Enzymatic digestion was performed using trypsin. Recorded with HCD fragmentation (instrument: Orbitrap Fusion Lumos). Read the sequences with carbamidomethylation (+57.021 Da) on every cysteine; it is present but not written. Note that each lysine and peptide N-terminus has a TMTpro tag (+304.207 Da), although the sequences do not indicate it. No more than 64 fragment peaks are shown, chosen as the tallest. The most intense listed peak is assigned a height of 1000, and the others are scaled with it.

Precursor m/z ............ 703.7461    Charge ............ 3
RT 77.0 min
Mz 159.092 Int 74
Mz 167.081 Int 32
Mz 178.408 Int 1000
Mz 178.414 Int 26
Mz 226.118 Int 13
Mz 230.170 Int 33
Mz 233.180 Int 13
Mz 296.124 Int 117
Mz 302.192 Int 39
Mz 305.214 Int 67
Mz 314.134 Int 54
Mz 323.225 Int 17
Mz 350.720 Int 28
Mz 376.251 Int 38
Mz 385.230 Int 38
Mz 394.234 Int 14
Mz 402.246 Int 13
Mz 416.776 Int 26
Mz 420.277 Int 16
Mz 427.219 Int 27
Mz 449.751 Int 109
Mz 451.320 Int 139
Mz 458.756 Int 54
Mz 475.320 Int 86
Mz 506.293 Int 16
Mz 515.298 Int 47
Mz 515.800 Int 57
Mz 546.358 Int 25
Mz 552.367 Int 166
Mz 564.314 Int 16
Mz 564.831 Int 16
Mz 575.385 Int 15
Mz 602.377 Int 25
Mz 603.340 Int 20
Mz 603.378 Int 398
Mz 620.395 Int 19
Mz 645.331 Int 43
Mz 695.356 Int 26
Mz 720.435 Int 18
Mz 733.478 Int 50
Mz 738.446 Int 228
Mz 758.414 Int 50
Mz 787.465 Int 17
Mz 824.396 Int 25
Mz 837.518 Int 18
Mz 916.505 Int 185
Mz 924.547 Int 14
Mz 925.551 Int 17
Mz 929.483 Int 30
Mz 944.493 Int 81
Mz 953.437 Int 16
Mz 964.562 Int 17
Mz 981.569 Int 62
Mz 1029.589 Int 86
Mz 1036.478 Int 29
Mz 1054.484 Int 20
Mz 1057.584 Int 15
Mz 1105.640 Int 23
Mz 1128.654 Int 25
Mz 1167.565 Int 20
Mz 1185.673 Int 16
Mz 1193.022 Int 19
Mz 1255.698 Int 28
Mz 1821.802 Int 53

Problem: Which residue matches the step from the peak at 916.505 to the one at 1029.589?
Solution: Spacing 113.084 -> leucine or isoleucine (L/I), residue mass 113.084.

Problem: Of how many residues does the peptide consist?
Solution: 14 residues.

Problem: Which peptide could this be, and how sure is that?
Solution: AVQPSELVGSVWTK, probability 99%

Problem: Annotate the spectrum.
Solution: 159.092 [Imm-W], 296.124 [internal PSE-H2O], 305.214 [cleaved tag], 314.134 [internal PSE], 376.251 [b1], 427.219 [internal PSEL], 451.320 [y1], 475.320 [b2], 552.367 [y2], 575.385 [a3], 603.378 [b3], 720.435 [y3-H2O], 738.446 [y3], 787.465 [b5], 837.518 [y4], 916.505 [b6], 924.547 [y5], 981.569 [y6], 1029.589 [b7], 1128.654 [b8], 1185.673 [b9]

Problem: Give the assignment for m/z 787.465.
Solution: The ion b5 gives the peak at m/z 787.465; it corresponds to the first 5 residues (AVQPS), charge 1+.